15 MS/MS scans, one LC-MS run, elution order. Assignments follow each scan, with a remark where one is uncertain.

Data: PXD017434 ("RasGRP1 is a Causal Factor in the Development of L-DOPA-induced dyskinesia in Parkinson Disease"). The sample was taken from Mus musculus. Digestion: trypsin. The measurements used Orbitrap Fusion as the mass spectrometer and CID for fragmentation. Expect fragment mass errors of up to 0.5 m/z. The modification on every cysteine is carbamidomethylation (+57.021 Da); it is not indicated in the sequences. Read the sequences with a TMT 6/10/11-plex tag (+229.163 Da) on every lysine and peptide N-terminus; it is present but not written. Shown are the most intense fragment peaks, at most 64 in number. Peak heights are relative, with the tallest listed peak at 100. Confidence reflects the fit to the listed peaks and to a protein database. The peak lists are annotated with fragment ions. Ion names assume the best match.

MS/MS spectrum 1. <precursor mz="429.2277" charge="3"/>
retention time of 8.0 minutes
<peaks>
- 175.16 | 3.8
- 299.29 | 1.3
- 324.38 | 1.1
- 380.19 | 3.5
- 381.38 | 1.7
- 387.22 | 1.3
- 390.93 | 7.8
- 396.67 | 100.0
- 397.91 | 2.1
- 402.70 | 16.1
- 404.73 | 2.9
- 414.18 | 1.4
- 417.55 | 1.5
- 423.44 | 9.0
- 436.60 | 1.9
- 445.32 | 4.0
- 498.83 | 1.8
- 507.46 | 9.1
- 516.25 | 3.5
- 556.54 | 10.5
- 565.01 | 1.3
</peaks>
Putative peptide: not identified

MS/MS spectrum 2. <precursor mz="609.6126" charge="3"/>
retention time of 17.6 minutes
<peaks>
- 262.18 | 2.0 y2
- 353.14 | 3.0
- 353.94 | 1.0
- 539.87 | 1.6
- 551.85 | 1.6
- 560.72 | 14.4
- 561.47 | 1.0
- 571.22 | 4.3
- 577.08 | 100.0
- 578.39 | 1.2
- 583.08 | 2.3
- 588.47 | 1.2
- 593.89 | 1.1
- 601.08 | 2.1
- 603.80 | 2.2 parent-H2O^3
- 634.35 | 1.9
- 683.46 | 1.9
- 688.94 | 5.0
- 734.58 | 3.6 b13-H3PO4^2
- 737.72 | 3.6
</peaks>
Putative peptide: SGSRPQS[+79.9663]PSGDAESR
Est. probability: 45%
Other possibilities: SGSRPQSPS[+79.9663]GDAESR [15%]; SGS[+79.9663]RPQSPSGDAESR [15%]; S[+79.9663]GSRPQSPSGDAESR [10%]
Protein: Kelch repeat and BTB domain-containing protein 11 (Kbtbd11, Q8BNW9)

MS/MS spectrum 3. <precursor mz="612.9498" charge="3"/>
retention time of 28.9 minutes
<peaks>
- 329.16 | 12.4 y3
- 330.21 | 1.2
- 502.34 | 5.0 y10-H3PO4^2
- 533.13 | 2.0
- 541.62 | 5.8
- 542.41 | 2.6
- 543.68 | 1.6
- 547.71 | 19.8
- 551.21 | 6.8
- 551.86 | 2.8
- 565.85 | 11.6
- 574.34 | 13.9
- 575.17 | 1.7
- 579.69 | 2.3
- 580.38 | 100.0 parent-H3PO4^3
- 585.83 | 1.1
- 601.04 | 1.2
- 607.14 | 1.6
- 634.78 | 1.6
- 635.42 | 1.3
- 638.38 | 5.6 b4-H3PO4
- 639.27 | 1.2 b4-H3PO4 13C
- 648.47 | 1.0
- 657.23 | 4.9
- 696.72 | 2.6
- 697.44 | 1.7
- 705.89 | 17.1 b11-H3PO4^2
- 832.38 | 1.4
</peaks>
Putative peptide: THTS[+79.9663]PPRAPSS[+79.9663]PGR
Est. probability: 90%
Other possibilities: THTS[+79.9663]PPRAPS[+79.9663]SPGR [5%]
Modifications: phosphorylation on S4 and phosphorylation on S11
Protein: Hepatic and glial cell adhesion molecule (Hepacam, Q640R3)

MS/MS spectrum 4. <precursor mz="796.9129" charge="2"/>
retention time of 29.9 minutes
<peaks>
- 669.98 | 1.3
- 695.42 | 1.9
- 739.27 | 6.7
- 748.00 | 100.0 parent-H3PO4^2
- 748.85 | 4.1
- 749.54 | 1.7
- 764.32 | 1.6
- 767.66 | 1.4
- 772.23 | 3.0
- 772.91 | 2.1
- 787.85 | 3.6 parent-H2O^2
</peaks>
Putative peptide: QGTSAGS[+79.9663]KYR
Est. probability: 15%
Other possibilities: QGTS[+79.9663]AGSKYR [10%]; QGT[+79.9663]SAGSKYR [5%]

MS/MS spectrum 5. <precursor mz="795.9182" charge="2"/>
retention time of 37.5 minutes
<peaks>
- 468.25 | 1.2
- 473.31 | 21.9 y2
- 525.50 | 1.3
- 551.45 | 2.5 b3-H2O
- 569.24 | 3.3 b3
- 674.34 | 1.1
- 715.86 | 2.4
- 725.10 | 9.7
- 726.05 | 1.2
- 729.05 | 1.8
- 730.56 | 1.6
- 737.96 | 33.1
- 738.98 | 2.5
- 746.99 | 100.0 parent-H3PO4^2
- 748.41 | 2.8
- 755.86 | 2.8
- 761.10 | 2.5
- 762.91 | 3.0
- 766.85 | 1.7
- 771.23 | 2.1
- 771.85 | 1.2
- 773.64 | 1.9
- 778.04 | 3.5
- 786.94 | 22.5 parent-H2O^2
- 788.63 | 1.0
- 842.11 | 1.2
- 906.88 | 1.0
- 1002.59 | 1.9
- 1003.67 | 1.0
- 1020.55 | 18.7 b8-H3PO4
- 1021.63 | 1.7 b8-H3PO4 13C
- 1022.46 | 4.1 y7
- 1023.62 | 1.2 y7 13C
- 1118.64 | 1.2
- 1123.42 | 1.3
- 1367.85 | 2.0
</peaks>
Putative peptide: THTPSPTS[+79.9663]PK
Est. probability: 65%
Other possibilities: THTPS[+79.9663]PTSPK [20%]
Protein: Adenylyl cyclase-associated protein 2 (Cap2, Q9CYT6)

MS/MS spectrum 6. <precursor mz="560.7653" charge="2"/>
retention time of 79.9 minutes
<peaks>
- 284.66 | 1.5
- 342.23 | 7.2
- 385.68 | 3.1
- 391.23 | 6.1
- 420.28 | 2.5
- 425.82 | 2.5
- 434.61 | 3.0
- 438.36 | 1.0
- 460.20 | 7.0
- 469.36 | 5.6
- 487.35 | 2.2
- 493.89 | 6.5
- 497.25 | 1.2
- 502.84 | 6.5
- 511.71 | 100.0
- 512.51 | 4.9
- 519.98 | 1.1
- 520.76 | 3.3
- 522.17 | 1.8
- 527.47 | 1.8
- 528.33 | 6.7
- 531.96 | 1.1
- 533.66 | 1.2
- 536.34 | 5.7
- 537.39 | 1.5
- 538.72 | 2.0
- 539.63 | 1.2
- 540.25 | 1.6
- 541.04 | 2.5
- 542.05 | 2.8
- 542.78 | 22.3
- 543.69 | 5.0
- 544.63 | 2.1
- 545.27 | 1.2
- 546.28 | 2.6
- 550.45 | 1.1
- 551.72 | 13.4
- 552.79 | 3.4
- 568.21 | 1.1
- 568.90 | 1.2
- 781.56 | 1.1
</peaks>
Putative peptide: unidentified

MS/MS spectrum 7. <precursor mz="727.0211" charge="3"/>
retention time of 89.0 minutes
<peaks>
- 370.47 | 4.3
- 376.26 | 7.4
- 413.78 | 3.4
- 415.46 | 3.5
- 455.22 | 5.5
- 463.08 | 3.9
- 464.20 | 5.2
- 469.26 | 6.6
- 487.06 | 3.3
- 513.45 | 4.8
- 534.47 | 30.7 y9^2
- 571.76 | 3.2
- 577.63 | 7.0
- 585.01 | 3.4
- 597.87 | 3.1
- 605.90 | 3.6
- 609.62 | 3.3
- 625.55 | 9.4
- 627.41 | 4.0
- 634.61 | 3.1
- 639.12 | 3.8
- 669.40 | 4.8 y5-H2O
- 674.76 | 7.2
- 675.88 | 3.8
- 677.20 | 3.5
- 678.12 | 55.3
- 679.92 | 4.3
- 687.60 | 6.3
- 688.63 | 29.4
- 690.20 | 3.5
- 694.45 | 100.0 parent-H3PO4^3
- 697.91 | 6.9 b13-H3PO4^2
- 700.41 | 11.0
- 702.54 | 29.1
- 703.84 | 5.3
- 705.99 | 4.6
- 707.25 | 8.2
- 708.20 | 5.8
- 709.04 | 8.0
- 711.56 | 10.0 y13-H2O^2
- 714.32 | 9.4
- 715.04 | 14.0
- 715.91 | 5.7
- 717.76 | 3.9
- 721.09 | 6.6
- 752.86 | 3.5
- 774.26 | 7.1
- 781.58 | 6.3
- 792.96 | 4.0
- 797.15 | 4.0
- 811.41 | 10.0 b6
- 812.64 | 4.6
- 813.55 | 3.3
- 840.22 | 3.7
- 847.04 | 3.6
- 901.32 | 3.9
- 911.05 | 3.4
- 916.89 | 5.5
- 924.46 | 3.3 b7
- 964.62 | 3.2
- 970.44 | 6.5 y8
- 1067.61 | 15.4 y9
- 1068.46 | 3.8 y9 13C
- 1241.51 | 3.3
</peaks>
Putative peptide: S[+79.9663]ASQGALTSPPVSFNNHR
Est. probability: 45%
Other possibilities: SAS[+79.9663]QGALTSPPVSFNNHR [45%]
Protein: Rho GTPase-activating protein 21 (Arhgap21, Q6DFV3)

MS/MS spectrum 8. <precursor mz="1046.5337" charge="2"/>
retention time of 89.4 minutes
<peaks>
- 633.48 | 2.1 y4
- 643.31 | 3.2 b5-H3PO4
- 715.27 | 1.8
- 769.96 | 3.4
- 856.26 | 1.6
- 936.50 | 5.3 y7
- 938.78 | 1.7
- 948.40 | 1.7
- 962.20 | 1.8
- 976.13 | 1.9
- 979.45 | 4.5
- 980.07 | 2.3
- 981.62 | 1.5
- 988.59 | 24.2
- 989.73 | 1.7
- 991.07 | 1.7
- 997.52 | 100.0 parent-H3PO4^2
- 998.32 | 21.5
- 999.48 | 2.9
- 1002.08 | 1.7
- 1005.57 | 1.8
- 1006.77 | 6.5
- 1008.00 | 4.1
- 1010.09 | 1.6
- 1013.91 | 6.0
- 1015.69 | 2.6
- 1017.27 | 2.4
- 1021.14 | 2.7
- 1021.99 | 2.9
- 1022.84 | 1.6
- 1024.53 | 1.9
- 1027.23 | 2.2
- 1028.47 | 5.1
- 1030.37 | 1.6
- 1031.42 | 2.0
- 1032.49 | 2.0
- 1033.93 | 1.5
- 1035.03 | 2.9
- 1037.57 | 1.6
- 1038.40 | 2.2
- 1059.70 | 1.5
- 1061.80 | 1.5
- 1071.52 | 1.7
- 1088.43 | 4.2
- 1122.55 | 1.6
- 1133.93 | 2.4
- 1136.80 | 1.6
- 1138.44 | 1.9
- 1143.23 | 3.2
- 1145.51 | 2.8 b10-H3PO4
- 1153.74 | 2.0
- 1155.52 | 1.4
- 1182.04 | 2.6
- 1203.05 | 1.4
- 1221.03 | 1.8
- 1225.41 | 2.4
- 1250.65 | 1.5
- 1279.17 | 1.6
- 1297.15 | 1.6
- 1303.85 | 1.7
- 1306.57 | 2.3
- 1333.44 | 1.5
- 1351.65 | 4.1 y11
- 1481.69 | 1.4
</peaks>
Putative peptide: SLSGS[+79.9663]TNTVSSEGVTK
Est. probability: 30%
Other possibilities: S[+79.9663]LSGSTNTVSSEGVTK [25%]; SLS[+79.9663]GSTNTVSSEGVTK [25%]
Protein: Syntaxin-binding protein 5-like (Stxbp5l, Q5DQR4)

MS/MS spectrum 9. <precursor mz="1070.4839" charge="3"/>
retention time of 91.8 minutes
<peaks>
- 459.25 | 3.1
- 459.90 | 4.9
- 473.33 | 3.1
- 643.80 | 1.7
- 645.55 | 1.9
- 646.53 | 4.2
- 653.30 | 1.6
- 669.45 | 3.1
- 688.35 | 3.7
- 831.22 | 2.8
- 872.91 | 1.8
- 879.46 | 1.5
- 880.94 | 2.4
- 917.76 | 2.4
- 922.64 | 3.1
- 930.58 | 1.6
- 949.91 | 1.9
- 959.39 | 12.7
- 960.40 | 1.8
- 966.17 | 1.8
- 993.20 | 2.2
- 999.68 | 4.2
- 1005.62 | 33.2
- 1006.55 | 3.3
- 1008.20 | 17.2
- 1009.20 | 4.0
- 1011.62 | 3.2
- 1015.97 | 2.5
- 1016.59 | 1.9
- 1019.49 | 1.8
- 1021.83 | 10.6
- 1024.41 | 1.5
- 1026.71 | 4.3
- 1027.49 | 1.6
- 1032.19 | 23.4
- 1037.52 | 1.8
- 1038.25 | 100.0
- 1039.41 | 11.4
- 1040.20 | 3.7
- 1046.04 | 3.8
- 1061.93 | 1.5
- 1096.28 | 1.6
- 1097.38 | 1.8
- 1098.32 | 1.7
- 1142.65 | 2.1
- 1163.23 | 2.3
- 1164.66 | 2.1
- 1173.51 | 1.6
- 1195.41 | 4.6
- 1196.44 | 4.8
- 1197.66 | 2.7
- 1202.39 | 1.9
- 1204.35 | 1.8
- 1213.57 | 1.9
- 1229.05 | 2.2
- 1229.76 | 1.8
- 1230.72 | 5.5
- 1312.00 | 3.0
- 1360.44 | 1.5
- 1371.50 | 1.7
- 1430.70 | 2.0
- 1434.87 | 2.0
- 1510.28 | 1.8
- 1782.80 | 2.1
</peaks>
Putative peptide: no peptide assigned

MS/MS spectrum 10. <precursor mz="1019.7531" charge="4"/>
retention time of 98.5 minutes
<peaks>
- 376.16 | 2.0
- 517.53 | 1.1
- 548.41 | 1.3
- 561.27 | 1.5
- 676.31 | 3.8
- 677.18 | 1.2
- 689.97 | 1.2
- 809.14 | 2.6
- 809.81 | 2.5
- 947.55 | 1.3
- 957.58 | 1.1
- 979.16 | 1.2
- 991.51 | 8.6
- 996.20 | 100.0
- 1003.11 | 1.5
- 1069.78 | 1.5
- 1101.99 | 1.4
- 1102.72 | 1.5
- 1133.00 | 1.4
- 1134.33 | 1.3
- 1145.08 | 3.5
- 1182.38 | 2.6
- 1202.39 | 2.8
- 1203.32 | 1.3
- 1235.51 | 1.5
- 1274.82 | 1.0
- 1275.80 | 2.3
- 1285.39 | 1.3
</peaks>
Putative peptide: no confident match

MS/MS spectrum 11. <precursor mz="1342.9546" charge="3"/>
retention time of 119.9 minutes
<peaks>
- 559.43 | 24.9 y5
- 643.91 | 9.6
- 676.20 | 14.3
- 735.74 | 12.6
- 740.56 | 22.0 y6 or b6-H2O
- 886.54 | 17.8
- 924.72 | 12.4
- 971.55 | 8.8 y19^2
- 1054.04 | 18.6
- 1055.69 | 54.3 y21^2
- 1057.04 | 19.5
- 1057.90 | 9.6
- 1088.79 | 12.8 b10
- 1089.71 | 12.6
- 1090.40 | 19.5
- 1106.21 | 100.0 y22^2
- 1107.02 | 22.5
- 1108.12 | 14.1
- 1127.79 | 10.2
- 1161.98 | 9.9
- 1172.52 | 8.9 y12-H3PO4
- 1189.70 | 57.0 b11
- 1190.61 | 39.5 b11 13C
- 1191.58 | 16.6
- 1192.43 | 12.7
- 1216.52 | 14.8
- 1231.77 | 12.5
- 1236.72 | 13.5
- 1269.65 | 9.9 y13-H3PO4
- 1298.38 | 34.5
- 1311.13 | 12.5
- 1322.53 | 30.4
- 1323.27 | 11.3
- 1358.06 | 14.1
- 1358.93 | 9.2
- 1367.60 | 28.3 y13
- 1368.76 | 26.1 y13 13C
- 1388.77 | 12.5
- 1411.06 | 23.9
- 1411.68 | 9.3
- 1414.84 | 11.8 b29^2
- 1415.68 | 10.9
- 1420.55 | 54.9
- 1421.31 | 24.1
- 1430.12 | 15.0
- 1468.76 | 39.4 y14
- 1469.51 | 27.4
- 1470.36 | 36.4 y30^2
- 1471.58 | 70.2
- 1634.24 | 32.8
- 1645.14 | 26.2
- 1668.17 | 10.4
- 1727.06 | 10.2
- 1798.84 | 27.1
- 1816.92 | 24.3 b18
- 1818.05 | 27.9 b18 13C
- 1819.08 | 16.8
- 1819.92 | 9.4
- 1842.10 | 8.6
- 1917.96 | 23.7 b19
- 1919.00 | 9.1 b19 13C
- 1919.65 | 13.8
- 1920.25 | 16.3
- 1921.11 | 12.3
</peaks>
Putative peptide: SATPATDGSATPATDGSVTPATDGSITPATDGSVT[+79.9663]PATDR
Est. probability: 65%
Other possibilities: SATPATDGSATPATDGSVTPATDGSITPATDGS[+79.9663]VTPATDR [20%]; SATPATDGSATPATDGSVTPATDGSITPAT[+79.9663]DGSVTPATDR [5%]
Protein: CaM kinase-like vesicle-associated protein (Camkv, Q3UHL1)

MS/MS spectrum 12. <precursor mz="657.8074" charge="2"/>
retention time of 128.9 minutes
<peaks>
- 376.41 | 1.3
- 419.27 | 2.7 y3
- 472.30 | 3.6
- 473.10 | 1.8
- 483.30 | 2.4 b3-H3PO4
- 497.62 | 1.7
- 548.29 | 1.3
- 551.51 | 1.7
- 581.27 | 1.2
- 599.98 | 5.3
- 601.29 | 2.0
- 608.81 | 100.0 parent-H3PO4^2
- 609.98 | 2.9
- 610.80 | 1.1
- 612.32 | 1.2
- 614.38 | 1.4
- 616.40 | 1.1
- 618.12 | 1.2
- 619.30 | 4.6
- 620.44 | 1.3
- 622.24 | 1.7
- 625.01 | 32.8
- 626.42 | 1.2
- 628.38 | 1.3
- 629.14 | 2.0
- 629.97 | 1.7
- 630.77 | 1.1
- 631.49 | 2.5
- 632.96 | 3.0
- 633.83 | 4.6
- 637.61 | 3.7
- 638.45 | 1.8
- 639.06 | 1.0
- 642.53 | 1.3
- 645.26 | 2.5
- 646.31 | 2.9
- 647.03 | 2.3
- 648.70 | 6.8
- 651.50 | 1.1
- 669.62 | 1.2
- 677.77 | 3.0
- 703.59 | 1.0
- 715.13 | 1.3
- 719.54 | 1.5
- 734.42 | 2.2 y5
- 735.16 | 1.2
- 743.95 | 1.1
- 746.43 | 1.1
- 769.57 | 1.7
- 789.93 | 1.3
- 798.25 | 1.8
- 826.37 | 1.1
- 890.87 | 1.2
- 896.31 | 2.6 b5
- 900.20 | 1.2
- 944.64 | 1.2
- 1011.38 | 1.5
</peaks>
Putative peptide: S[+79.9663]PSWEPFR
Est. probability: 30%
Other possibilities: SPS[+79.9663]WEPFR [10%]

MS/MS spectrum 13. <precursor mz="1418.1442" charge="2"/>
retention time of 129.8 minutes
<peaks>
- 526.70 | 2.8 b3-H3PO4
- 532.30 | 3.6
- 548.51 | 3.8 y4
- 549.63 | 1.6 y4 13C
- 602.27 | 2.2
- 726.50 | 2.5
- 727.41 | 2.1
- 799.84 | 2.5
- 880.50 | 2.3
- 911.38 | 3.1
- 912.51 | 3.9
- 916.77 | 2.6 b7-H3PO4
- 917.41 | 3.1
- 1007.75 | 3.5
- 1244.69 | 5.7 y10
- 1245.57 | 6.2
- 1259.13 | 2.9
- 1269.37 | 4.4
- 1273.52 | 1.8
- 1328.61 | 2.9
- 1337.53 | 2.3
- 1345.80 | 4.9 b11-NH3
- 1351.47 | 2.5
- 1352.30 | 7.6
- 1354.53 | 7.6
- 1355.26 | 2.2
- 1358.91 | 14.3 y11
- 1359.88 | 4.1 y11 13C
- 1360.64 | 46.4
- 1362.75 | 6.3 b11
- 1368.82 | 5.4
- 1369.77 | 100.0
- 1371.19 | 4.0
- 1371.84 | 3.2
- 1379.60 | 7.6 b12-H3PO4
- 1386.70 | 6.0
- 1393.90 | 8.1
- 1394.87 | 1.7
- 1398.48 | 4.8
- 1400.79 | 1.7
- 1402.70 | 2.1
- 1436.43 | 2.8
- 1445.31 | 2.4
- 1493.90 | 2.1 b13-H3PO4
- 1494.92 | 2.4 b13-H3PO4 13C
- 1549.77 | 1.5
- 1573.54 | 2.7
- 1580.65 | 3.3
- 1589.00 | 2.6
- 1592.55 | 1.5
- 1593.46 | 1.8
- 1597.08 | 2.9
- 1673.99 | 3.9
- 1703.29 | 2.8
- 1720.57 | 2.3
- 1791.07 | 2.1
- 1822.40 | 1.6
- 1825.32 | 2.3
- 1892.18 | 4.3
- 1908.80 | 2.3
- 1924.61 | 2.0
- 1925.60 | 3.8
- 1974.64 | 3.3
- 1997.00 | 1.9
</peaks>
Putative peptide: NVT[+79.9663]ESSSFSGGDNPHVLYSPEFR
Est. probability: 25%
Other possibilities: NVTES[+79.9663]SSFSGGDNPHVLYSPEFR [25%]; NVTESS[+79.9663]SFSGGDNPHVLYSPEFR [20%]; NVTESSSFS[+79.9663]GGDNPHVLYSPEFR [15%]
Protein: Myelin-associated glycoprotein (Mag, P20917)

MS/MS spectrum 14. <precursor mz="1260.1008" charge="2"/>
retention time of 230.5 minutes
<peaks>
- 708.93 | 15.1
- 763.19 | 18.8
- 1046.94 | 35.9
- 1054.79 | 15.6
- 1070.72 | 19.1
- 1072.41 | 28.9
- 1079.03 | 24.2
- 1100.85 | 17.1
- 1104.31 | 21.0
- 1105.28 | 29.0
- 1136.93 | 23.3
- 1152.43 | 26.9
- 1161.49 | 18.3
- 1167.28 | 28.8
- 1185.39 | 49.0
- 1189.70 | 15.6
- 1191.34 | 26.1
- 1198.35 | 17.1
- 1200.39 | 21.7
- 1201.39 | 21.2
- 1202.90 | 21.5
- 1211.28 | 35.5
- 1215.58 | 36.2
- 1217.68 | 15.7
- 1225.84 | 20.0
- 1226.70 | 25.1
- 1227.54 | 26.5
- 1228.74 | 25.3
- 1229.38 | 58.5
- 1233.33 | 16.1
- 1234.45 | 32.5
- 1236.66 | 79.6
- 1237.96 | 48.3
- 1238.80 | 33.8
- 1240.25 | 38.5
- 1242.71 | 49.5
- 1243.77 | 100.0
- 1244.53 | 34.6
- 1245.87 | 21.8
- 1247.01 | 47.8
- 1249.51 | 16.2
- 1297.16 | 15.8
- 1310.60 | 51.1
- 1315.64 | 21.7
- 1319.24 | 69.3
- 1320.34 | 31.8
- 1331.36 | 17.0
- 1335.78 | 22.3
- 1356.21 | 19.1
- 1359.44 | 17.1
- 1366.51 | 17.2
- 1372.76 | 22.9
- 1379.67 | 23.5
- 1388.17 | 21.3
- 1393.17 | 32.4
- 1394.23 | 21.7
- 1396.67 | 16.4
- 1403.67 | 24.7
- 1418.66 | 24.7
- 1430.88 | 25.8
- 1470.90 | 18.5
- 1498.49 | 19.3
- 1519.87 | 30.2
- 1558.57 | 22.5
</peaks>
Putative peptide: unidentified

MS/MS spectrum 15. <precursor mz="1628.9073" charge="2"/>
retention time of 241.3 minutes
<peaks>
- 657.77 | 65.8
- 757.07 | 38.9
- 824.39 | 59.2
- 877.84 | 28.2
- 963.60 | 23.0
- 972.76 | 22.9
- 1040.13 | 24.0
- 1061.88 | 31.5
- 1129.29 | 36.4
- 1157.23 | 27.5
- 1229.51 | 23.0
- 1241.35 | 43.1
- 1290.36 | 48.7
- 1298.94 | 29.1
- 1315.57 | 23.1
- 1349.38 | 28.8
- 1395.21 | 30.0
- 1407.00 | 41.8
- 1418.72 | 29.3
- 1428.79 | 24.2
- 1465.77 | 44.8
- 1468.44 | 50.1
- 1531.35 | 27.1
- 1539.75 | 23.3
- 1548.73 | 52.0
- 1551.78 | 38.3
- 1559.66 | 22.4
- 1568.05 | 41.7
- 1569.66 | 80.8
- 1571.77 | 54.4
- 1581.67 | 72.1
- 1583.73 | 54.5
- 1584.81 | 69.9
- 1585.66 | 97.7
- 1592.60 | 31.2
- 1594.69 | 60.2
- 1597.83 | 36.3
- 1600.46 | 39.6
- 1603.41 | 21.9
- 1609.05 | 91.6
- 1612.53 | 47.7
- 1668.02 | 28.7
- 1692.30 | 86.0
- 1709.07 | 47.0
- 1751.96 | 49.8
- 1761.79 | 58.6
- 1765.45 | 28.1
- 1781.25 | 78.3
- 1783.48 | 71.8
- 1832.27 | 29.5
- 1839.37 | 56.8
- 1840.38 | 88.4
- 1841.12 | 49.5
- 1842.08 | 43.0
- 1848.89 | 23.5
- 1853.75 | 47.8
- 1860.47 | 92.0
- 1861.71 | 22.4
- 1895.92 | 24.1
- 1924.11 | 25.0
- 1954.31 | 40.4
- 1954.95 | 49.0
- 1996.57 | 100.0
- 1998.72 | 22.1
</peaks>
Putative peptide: unidentified